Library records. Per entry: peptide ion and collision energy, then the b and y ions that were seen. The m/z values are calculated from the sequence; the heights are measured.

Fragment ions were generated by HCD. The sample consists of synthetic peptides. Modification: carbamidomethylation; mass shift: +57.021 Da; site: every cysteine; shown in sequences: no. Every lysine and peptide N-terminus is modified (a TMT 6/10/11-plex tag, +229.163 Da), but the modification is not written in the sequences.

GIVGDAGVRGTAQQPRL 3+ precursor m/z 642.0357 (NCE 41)
132.102 1 y1
288.203 1 y2
385.256 16 y3
400.276 17 b2
499.344 14 b3
513.314 6 y4
527.814 5 b9 2+
556.366 8 b4
563.328 2 y10 2+
591.839 3 y11 2+
606.849 4 b11 2+
627.357 100 y12 2+
641.373 8 y5
642.367 98 b12 2+
671.393 82 b5
706.396 20 b13 2+
712.410 9 y6
742.430 8 b6
762.916 2 y15 2+
770.426 12 b14 2+
799.451 25 b7
813.458 5 y7
818.952 4 b15 2+
870.479 30 y8
898.520 5 b8

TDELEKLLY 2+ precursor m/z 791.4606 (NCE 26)
331.218 4 b1
446.245 23 b2
575.287 9 b3
587.840 14 b6 2+
644.382 42 b7 2+
688.371 6 b4
700.924 100 b8 2+
765.507 10 y4
817.414 12 b5
894.550 5 y5
1007.634 7 y6
1136.676 14 y7
1251.703 3 y8

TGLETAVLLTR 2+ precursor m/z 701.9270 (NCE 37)
175.119 100 y1
276.167 15 y2
301.205 13 y5 2+
331.218 33 b1
388.239 20 b2
389.251 15 y3
451.769 10 y8 2+
501.323 24 b3
502.335 13 y4
601.403 6 y5
630.366 35 b4
672.440 10 y6
731.414 25 b5
773.488 31 y7
802.451 83 b6
901.519 69 b7
902.531 47 y8
1014.603 41 b8
1015.615 26 y9
1072.636 34 y10
1127.687 11 b9
1228.735 14 b10

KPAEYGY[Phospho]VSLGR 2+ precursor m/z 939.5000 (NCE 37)
175.119 26 y1
232.140 17 y2
345.224 7 y3
432.257 9 y4
531.325 4 y5
552.826 9 b6 2+
587.428 100 b1
674.341 14 b7 2+
723.875 8 b8 2+
755.518 5 b3
767.391 3 b9 2+
831.376 6 y7
884.561 8 b4
994.439 13 y8
1291.572 56 y11
1703.881 7 b11

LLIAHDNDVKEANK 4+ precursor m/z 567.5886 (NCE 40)
343.254 48 b1
376.276 16 y1
389.263 12 b5 2+
446.776 26 b6 2+
456.338 97 b2
490.319 19 y2
503.798 8 b7 2+
524.332 26 y5 2+
526.652 3 b10 3+
543.298 9 y10 3+
566.977 2 y11 3+
569.422 90 b3
569.666 3 b11 3+
573.866 39 y6 2+
610.845 2 b9 2+
631.379 15 y7 2+
640.460 100 b4
688.401 33 y8 2+
690.398 19 y4
745.914 40 y9 2+
777.518 2 b5
789.474 1 b10 2+
814.444 7 y10 2+
849.962 4 y11 2+
892.545 5 b6
1047.656 2 y5
1121.615 2 b8
1220.684 3 b9

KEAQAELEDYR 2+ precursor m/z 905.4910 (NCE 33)
175.119 9 y1
338.182 100 y2
348.172 1 y5 2+
453.209 6 y3
493.805 2 b5 2+
558.327 5 b6 2+
582.252 1 y4
587.428 8 b1
614.869 3 b7 2+
679.390 4 b8 2+
695.336 8 y5
716.471 7 b2
736.904 11 b9 2+
787.508 3 b3
818.435 3 b10 2+
824.378 2 y6
895.416 2 y7
915.566 5 b4
986.604 3 b5
1023.474 2 y8
1094.511 5 y9
1115.646 8 b6
1223.554 4 y10
1228.730 2 b7
1357.773 5 b8
1472.800 33 b9
1635.863 2 b10

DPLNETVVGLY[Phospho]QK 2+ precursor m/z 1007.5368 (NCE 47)
345.197 100 b1
376.276 23 y1
442.250 16 b2
504.334 10 y2
555.334 10 b3
669.377 13 b4
747.364 4 y3
798.419 12 b5
860.448 1 y4
899.467 10 b6
917.469 5 y5
998.536 3 b7
1016.538 2 y6
1097.604 2 b8
1154.625 1 b9

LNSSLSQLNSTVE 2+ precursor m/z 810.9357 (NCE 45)
148.060 13 y1
247.129 9 y2
343.254 29 b1
457.297 26 b2
544.329 36 b3
631.361 100 b4
744.445 49 b5
831.477 37 b6
959.536 27 b7
1186.663 2 b9

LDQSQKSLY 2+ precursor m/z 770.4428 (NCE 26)
343.254 15 b1
458.281 49 b2
579.848 25 b6 2+
586.340 7 b3
623.364 34 b7 2+
673.372 5 b4
679.906 100 b8 2+
739.455 9 y4
801.430 8 b5
867.514 4 y5
954.546 11 y6
1082.604 36 y7
1197.631 20 y8

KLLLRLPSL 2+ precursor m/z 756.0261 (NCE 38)
219.134 7 y2
316.187 46 y3
429.271 9 y4
463.844 14 b4 2+
541.894 100 b5 2+
585.372 11 y5
587.428 26 b1
598.436 32 b6 2+
646.963 7 b7 2+
690.479 17 b8 2+
698.456 9 y6
700.512 11 b2
811.540 13 y7
813.596 14 b3
924.624 21 y8
926.680 11 b4
1082.781 5 b5

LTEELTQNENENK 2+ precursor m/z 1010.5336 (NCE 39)
343.254 58 b1
376.276 54 y1
444.302 33 b2
490.319 56 y2
573.345 58 b3
619.361 19 y3
702.387 100 b4
733.404 31 y4
815.471 50 b5
862.447 19 y5
916.519 25 b6
976.490 28 y6
1044.578 13 b7
1104.548 15 y7
1158.620 12 b8
1205.596 25 y8
1287.663 12 b9
1318.680 8 y9